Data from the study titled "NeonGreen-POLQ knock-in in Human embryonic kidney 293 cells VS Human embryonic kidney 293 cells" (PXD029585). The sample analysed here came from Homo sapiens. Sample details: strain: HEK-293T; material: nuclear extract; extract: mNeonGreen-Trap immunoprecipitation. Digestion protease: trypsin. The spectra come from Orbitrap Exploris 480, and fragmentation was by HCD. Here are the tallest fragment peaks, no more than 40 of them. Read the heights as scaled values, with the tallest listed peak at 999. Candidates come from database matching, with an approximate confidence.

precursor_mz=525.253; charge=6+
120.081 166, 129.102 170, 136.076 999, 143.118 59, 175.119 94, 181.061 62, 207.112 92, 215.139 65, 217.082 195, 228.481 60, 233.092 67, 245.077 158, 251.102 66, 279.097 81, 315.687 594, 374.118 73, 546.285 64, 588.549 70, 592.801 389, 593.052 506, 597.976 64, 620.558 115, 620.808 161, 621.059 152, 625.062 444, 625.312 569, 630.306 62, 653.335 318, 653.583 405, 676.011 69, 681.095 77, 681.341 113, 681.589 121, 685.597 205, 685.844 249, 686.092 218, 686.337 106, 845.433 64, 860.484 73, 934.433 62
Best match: YDEELEGERPHSFRLEQGGTADGLRER
ID confidence: 0.60
Labelled peaks:
imm(F): 120.081
imm(Y): 136.076
y1: 175.119
a2: 251.102
b2: 279.097
y5²⁺: 315.687
int(DEE): 374.118
y16³⁺: 597.976
y18³⁺: 676.011